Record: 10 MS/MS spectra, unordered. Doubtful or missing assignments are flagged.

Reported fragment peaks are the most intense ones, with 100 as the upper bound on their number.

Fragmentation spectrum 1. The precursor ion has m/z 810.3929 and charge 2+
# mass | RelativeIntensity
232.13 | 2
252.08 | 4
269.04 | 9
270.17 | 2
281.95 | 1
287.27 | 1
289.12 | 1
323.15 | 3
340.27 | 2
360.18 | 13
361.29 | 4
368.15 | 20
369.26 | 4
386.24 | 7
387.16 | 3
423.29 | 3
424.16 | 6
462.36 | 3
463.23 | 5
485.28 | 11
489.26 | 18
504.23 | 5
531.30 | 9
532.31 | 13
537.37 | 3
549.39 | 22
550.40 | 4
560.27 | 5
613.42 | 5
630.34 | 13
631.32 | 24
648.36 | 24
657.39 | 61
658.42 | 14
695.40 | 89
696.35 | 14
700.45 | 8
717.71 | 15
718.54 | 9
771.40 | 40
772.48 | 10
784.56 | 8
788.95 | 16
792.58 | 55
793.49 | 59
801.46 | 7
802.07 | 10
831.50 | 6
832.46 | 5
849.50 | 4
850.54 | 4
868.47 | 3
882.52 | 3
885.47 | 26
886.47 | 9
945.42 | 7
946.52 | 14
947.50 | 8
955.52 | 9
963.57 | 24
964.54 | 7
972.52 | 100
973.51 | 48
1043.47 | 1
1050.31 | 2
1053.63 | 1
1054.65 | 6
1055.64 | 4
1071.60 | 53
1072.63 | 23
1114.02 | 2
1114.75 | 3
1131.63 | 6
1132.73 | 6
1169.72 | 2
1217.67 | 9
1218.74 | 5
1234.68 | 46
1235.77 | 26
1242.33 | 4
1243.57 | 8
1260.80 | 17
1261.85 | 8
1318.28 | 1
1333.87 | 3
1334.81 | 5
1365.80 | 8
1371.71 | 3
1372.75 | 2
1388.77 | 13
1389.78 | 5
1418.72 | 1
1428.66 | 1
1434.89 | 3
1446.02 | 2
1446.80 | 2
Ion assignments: [(232.13, "y2 +GR"), (360.18, "y3 +Q"), (489.26, "y4 +E"), (560.27, "y5 +A"), (657.39, "y6 +P"), (771.40, "y7 +N"), (885.47, "y8 +N"), (972.52, "y9 +S"), (1071.60, "y10 +V"), (1234.68, "y11 +Y"), (1434.89, "y13 +TV"), (287.27, "b3 +(+57.02)-GAT"), (386.24, "b4 +V"), (549.39, "b5 +Y"), (648.36, "b6 +V"), (849.50, "b8 +SN"), (963.57, "b9 +N"), (1131.63, "b11 +PA"), (1388.77, "b13 +EQ"), (868.47, "y8-NH3"), (955.52, "y9-NH3"), (1053.63, "y10-H2O"), (1054.65, "y10-NH3"), (1217.67, "y11-NH3"), (269.04, "b3-H2O"), (368.15, "b4-H2O"), (531.30, "b5-H2O"), (532.31, "b5-NH3"), (630.34, "b6-H2O"), (831.50, "b8-H2O"), (945.42, "b9-H2O"), (946.52, "b9-NH3"), (1243.57, "b12-NH3"), (1371.71, "b13-NH3"), (1428.66, "b14-NH3"), (801.46, "precursor-H2O^2"), (361.29, "y3 M+1"), (550.40, "b5 M+1"), (658.42, "y6 M+1"), (772.48, "y7 M+1"), (886.47, "y8 M+1"), (947.50, "b9-NH3 M+1"), (964.54, "b9 M+1"), (973.51, "y9 M+1"), (1055.64, "y10-NH3 M+1"), (1072.63, "y10 M+1"), (1218.74, "y11-NH3 M+1"), (1235.77, "y11 M+1"), (1372.75, "b13-NH3 M+1"), (1389.78, "b13 M+1")]
Sequences that fit:
1. (+57.02)-GATVYVSNNPAEQGR	40%

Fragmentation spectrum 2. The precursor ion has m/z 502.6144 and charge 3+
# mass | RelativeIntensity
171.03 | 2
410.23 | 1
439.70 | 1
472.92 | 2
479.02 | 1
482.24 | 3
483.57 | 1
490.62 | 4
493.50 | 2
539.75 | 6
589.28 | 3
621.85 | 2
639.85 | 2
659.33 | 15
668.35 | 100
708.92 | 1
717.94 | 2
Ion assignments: [(539.75, "y9^2"), (589.28, "y10^2 +V"), (639.85, "y11^2 +T"), (668.35, "y12^2 +G"), (717.94, "y13^2 +V"), (171.03, "b2 +AV"), (659.33, "y12-H2O^2")]
Sequences that fit:
1. AVGTVIEAELDK(+8.01)SR(+10.01)	90%

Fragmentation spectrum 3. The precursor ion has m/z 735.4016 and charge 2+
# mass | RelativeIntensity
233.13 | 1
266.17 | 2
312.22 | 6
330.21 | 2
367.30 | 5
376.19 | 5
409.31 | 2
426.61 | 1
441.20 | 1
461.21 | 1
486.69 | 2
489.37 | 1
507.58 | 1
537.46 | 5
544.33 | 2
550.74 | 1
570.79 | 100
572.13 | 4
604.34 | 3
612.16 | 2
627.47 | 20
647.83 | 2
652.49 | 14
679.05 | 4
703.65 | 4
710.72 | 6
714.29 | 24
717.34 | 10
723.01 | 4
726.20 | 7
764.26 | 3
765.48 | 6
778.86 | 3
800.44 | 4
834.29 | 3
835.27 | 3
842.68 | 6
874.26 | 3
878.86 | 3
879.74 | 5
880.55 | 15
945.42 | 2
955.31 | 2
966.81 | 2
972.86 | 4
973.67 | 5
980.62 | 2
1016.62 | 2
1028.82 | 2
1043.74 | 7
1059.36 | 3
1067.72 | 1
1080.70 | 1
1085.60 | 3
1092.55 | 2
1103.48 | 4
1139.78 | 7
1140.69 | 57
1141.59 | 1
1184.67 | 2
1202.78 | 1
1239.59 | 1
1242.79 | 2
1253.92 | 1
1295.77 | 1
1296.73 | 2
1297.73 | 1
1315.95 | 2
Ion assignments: [(367.30, "y3 +VIK(+8.01)"), (537.46, "y5 +GI"), (652.49, "y6 +D"), (765.48, "y7 +I"), (880.55, "y8 +D"), (1043.74, "y9 +Y"), (1140.69, "y10 +P"), (570.79, "y10^2"), (627.47, "y11^2 +L"), (330.21, "b3 +ESL"), (1103.48, "b10"), (312.22, "b3-H2O"), (800.44, "b7-H2O"), (1085.60, "b10-H2O"), (1141.59, "y10 M+1")]
Sequences that fit:
1. ESLPYDIDGIVIK(+8.01)	99%

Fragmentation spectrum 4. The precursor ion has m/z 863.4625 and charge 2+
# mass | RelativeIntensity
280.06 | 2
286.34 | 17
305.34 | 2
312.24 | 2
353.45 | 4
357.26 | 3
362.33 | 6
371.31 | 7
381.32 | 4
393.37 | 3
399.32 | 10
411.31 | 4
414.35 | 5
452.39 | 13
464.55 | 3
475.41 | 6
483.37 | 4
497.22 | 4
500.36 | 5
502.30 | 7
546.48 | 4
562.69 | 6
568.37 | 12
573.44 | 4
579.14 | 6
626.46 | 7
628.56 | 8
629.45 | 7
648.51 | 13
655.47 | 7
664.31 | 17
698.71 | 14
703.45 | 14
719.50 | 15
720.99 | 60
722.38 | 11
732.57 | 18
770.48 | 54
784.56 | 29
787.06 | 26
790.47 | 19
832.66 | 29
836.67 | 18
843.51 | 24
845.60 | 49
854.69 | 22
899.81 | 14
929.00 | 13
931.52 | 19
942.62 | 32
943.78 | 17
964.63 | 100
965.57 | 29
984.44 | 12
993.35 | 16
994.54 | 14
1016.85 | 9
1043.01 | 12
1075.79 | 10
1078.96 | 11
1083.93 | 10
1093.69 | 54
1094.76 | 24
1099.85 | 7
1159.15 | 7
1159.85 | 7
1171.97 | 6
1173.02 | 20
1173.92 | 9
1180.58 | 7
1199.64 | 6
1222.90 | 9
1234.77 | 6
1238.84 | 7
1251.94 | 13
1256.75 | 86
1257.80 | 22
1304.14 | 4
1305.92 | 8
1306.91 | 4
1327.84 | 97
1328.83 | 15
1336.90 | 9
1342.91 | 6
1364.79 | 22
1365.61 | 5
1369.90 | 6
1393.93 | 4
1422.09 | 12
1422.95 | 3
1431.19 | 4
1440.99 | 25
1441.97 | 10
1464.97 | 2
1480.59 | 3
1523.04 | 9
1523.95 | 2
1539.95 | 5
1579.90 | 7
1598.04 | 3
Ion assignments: [(305.34, "y3 +TGK"), (362.33, "y4 +G"), (475.41, "y5 +I"), (546.48, "y6 +A"), (732.57, "y7 +W"), (845.60, "y8 +I"), (942.62, "y9 +P"), (1093.69, "y10 +E(+21.98)"), (1256.75, "y11 +Y"), (1327.84, "y12 +A"), (1440.99, "y13 +I"), (720.99, "y13^2"), (1539.95, "y14 +V"), (770.48, "y14^2"), (286.34, "b3 +SVV"), (399.32, "b4 +I"), (784.56, "b7 +AYE(+21.98)"), (1180.58, "b10 +PIW"), (1364.79, "b12 +AI"), (1579.90, "b15 +GTG"), (1238.84, "y11-H2O"), (381.32, "b4-H2O"), (452.39, "b5-H2O"), (1234.77, "b11-NH3"), (371.31, "a4"), (1393.93, "a13"), (854.69, "precursor-H2O^2"), (943.78, "y9 M+1"), (1094.76, "y10 M+1"), (1257.80, "y11 M+1"), (1328.83, "y12 M+1"), (1365.61, "b12 M+1"), (1441.97, "y13 M+1")]
Sequences that fit:
1. SVVIAYEPIWAIGTGK and a sodium ion in place of a proton (+21.982 Da), position not fixed by the fragments	90%

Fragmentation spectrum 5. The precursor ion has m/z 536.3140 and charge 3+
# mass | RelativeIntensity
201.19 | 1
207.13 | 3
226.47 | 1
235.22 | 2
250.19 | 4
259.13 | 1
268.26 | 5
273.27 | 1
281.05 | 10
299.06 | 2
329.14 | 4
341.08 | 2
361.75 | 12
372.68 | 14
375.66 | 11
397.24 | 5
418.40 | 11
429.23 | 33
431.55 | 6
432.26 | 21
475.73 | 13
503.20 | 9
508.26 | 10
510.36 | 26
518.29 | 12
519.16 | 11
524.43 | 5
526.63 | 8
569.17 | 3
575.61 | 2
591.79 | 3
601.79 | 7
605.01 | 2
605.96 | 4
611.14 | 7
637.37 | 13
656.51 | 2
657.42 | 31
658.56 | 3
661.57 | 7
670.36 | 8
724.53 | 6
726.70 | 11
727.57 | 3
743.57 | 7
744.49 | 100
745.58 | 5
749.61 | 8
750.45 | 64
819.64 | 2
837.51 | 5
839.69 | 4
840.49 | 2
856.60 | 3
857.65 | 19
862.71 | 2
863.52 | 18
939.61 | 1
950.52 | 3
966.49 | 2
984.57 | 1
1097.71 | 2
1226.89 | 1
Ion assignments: [(268.26, "y2 +LK(+8.01)"), (397.24, "y3 +E"), (510.36, "y4 +L"), (657.42, "y5 +F"), (329.14, "y5^2"), (744.49, "y6 +S"), (372.68, "y6^2"), (857.65, "y7 +I"), (429.23, "y7^2"), (508.26, "b4"), (637.37, "b5 +E"), (750.45, "b6 +I"), (375.66, "b6^2"), (863.52, "b7 +I"), (432.26, "b7^2"), (950.52, "b8 +S"), (475.73, "b8^2"), (1097.71, "b9 +F"), (726.70, "b12^2 +LEL"), (661.57, "b11-H2O^2"), (658.56, "y5 M+1"), (745.58, "y6 M+1")]
Sequences that fit:
1. LK(+8.01)EEEIISFLELK(+8.01)	99%

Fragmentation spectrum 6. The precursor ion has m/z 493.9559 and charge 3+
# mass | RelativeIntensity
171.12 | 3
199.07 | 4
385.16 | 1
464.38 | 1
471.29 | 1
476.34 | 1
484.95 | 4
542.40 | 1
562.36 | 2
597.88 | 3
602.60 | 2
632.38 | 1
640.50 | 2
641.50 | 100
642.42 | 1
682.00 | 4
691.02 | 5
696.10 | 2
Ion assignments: [(597.88, "y10^2"), (641.50, "y11^2 +S"), (691.02, "y12^2 +V"), (199.07, "b2 +VV"), (682.00, "y12-H2O^2"), (171.12, "a2")]
Sequences that fit:
1. VVSALEIILTEHR	99%

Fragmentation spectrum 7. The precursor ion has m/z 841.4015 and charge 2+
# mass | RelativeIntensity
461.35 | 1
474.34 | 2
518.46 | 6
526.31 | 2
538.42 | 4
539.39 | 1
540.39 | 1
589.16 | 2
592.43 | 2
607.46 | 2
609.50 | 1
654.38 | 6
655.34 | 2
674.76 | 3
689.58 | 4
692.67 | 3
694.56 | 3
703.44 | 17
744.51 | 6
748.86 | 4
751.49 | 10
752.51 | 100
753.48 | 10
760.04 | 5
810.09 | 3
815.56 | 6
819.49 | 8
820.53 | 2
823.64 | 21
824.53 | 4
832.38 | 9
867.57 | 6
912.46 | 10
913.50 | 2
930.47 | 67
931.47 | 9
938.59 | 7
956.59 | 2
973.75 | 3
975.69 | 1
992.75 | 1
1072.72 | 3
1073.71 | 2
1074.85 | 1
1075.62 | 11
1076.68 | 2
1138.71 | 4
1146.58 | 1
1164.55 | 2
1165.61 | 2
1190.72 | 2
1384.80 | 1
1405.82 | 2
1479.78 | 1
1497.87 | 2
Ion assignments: [(461.35, "y3 +YLR(+10.01)"), (518.46, "y4 +G"), (752.51, "y6 +PH"), (867.57, "y7 +D"), (938.59, "y8 +A"), (1075.62, "y9 +H"), (538.42, "y9^2"), (1405.82, "y13"), (703.44, "y13^2"), (760.04, "y14^2 +L"), (607.46, "b6"), (744.51, "b7 +H"), (815.56, "b8 +A"), (930.47, "b9 +D"), (1164.55, "b11 +PH"), (1384.80, "b13 +GY"), (1497.87, "b14 +L"), (474.34, "b5-H2O"), (912.46, "b9-H2O"), (1146.58, "b11-H2O"), (1479.78, "b14-H2O"), (832.38, "precursor-H2O^2"), (753.48, "y6 M+1"), (931.47, "b9 M+1"), (1076.68, "y9 M+1"), (1165.61, "b11 M+1")]
Sequences that fit:
1. YLGGTDHADPHGYLR(+10.01)	99%

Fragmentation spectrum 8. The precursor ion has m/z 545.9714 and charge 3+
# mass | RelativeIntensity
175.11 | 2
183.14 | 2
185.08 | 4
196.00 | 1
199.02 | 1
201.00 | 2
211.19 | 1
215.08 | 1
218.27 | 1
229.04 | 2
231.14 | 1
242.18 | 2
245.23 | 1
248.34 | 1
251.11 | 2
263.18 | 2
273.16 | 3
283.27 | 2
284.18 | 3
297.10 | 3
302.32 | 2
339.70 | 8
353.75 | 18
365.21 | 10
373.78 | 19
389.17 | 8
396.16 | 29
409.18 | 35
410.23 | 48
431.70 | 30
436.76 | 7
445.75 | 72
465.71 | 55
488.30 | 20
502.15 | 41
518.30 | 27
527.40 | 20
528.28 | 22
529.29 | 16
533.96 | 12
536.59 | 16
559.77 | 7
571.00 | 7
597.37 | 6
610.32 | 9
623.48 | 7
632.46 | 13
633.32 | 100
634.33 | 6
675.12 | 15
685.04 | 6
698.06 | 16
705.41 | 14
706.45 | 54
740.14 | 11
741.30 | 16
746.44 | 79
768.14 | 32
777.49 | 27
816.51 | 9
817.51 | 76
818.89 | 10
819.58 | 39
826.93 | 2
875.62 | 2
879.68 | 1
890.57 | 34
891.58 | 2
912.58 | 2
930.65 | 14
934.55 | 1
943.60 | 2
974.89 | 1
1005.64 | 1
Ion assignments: [(242.18, "y2 +SK(+8.01)"), (518.30, "y4 +FE"), (633.32, "y5 +D"), (746.44, "y6 +L"), (373.78, "y6^2"), (817.51, "y7 +A"), (409.18, "y7^2"), (930.65, "y8 +I"), (465.71, "y8^2"), (571.00, "y10^2 +PI"), (685.04, "y12^2 +DL"), (706.45, "b6"), (353.75, "b6^2"), (819.58, "b7 +I"), (410.23, "b7^2"), (890.57, "b8 +A"), (445.75, "b8^2"), (502.15, "b9^2 +L"), (559.77, "b10^2 +D"), (698.06, "b12^2 +FE"), (741.30, "b13^2 +S"), (251.11, "b2-NH3"), (365.21, "b3-H2O"), (436.76, "b8-H2O^2"), (634.33, "y5 M+1"), (891.58, "b8 M+1")]
Sequences that fit:
1. MK(+8.01)DLPIIALDFESK(+8.01)	99%

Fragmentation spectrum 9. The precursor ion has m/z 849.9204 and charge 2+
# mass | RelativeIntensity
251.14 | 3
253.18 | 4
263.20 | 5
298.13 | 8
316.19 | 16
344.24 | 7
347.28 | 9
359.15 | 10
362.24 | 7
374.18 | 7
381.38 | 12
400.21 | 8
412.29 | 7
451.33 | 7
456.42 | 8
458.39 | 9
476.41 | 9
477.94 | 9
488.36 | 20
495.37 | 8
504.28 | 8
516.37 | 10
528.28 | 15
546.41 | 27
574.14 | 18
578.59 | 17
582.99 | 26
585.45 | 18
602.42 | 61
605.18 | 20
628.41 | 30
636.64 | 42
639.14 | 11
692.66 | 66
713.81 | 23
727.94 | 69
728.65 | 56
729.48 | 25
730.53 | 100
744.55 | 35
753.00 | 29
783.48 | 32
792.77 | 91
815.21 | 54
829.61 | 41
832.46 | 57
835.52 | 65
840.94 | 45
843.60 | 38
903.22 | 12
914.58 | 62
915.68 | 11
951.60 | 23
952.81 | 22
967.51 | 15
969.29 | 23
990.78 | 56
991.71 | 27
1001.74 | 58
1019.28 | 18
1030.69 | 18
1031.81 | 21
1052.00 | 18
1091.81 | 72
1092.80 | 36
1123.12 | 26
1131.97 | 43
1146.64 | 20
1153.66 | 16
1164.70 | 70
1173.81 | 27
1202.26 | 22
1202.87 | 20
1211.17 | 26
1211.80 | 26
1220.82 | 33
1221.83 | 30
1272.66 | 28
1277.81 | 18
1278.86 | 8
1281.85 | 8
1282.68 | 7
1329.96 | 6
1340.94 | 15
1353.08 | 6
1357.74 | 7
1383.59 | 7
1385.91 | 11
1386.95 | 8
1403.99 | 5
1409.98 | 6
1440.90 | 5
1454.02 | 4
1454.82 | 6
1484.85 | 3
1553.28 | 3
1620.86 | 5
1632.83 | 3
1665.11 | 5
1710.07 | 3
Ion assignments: [(488.36, "y4"), (602.42, "y5 +N"), (730.53, "y6 +K"), (843.60, "y7 +L"), (990.78, "y8 +F"), (1091.81, "y9 +T"), (546.41, "y9^2"), (1220.82, "y10 +E"), (692.66, "y11^2 +Y"), (1454.82, "y12 +A"), (792.77, "y13^2 +E"), (316.19, "b3 +DEA"), (1211.80, "b10"), (585.45, "y5-NH3"), (298.13, "b3-H2O"), (951.60, "b8-H2O"), (451.33, "a4"), (840.94, "precursor-H2O^2"), (991.71, "y8 M+1"), (1092.80, "y9 M+1"), (1221.83, "y10 M+1")]
Sequences that fit:
1. DEAYETFLKNEIAR	99%

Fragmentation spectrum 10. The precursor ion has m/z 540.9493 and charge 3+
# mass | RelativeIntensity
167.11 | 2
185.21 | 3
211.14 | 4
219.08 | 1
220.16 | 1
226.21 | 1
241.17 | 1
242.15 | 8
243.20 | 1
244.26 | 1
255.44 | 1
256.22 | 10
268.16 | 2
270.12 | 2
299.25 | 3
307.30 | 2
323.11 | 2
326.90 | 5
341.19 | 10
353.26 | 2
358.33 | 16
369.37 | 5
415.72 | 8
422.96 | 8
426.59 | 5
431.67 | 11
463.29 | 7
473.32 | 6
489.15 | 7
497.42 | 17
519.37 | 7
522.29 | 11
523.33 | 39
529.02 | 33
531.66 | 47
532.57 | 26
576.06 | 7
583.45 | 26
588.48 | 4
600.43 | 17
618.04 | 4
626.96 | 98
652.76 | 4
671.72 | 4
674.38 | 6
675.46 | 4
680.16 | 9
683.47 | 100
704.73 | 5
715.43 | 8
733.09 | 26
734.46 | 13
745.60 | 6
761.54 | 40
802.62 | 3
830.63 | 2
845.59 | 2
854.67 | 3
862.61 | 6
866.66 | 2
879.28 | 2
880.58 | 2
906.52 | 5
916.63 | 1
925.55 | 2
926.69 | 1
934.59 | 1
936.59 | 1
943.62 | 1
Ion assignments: [(473.32, "y4"), (715.43, "y6 +NK"), (415.72, "y7^2 +N(+0.98)"), (497.42, "y8^2 +Y"), (583.45, "y10^2 +TA"), (626.96, "y11^2 +S"), (683.47, "y12^2 +L"), (733.09, "y13^2 +V"), (761.54, "y14^2 +G"), (256.22, "b3 +VGV"), (369.37, "b4 +L"), (906.52, "b9"), (680.16, "b13^2"), (341.19, "a4"), (358.33, "y6^2 or y3-H2O")]
Sequences that fit:
1. VGVLSTAYN(+0.98)NKPNSR	98%

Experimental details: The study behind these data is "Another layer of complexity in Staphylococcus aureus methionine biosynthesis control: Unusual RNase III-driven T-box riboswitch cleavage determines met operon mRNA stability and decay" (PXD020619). The sample originates from Staphylococcus aureus subsp. aureus str. Newman. For digestion, trypsin was used. MS2 resolution: low (0.5 m/z tolerance).